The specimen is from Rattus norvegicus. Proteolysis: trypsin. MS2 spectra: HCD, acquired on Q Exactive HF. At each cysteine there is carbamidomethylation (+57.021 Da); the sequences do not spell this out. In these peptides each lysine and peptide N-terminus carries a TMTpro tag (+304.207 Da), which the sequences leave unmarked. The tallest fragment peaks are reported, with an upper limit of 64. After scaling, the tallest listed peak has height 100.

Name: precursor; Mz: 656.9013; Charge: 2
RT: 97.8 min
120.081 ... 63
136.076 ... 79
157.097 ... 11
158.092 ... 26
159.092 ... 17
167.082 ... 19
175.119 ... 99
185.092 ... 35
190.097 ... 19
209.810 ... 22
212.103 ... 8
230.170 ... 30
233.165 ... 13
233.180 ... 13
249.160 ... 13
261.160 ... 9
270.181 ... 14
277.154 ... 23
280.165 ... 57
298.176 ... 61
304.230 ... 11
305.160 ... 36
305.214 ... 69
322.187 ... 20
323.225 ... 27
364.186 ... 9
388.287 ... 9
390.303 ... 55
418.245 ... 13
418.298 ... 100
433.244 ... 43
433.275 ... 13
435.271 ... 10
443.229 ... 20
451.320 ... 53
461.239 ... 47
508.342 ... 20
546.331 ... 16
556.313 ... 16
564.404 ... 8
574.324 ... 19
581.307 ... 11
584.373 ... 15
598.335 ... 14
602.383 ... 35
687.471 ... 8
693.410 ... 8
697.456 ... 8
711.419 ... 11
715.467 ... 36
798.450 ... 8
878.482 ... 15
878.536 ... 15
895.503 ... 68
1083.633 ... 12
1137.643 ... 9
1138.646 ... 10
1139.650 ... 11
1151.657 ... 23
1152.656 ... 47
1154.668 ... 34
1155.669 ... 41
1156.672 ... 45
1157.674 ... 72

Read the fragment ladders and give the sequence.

From precursor m/z 656.9013 and charge 2+, the neutral mass comes to 1311.788 Da.

y ladder from the C-terminus, baseline water + proton = 19.018:
y1 175.119: +156.101 = R
y2 322.187: +147.068 = F
y3 435.271: +113.084 = L/I
y4 598.335: +163.064 = Y
y5 711.419: +113.084 = L/I
y6 798.450: +87.031 = S
y7 895.503: +97.053 = P
From the final y ion to the whole peptide (MH+): 417.29 = L/I with the terminal +304.21

Beginning at a proton (1.007), read the b ions from the N-terminus:
b1 418.298: +417.291 = L/I with the terminal +304.21
b3 602.383: +184.085 = tentatively P + S, order unknown
b4 715.467: +113.084 = L/I
b5 878.536: +163.069 = Y
Last b ion to whole peptide (MH+, less water): 416.25 = a gap that this step does not resolve

The assignment is LPSIYLFR, and calculation gives its mass as 1311.788 Da. Caveat: nothing in these steps tells L from I.

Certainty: secure
Peak labels: 120.08 = F immonium, 136.08 = Y immonium, 157.10 = int PS-CO, 158.09 = y1-NH3, 167.08 = int PS-H2O, 175.12 = y1, 185.09 = int PS, 233.17 = int LF-CO, 249.16 = int IY-CO, 261.16 = int LF, 277.15 = int IY, 280.17 = int PSI-H2O, 298.18 = int PSI, 305.16 = y2-NH3, 305.21 = tag ion, 322.19 = y2, 364.19 = int SIY, 390.30 = a1, 418.25 = y3-NH3, 418.30 = b1, 435.27 = y3, 461.24 = int PSIY, 574.32 = int PSIYL, 581.31 = y4-NH3, 584.37 = b3-H2O, 598.34 = y4, 602.38 = b3, 687.47 = a4, 697.46 = b4-H2O, 711.42 = y5, 715.47 = b4, 798.45 = y6, 878.48 = y7-NH3, 878.54 = b5, 895.50 = y7